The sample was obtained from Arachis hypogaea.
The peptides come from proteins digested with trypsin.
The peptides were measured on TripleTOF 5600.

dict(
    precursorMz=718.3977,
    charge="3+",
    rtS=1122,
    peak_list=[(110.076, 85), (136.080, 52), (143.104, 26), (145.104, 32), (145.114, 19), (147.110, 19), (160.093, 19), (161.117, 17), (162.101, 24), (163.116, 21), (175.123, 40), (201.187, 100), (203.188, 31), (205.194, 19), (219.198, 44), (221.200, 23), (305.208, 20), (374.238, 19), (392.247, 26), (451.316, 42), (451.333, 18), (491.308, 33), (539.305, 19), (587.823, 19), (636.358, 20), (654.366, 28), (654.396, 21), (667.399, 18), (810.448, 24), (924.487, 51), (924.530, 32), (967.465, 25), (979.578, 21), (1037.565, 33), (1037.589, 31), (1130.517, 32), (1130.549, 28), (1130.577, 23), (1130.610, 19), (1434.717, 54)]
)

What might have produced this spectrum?
[iTRAQ8plex]-SVYVGNIHVNVTDK[iTRAQ8plex] (99%)

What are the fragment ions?
* 451.32 = y1
* 491.31 = b2
* 1037.59 = b7
* 654.37 = b3
* 392.25 = b1
* 979.58 = y6
* 636.36 = b3-H2O
* 587.82 = b8(2+)
* 667.40 = y3

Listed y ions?
y1, y3 and y6.